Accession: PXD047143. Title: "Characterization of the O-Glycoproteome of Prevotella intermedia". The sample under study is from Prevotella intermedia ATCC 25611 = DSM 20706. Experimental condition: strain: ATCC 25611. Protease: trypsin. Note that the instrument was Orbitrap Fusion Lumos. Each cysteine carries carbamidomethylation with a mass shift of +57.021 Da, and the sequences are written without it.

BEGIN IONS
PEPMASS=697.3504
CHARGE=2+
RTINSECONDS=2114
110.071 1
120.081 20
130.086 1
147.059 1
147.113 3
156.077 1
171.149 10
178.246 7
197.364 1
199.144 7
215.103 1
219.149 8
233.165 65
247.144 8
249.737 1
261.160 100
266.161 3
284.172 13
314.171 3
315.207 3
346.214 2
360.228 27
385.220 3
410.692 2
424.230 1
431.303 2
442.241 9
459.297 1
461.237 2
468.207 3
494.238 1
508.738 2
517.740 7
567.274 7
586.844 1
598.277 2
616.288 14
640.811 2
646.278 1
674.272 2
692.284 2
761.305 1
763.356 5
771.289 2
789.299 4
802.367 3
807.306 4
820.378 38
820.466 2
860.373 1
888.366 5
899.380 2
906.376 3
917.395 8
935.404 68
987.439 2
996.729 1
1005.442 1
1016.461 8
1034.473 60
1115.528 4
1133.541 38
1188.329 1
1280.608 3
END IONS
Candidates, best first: {"LFVIDGFCGTHK": "almost certain"}
Theoretical neutral mass: 1392.6860 Da
Matched intensity: 63%
Species: Prevotella intermedia
Precursor neutral mass: 1392.686 Da
Order taken from the database: I4-C8
Peaks accounted for:
261.160  b2
233.165  a2
1034.473  y9
1133.541  y10
360.228  b3
120.081  F immonium
284.172  y2
442.241  y4
1016.461  y9-18
247.144  int(FV)
219.149  int(FV-28)
567.274  y10^2+
517.740  y9^2+
1115.528  y10-18
266.161  y2-18
385.220  y3
1280.608  y11
147.113  y1
508.738  y9-18^2+
640.811  y11^2+
424.230  y4-18
130.086  y1-17
110.071  H immonium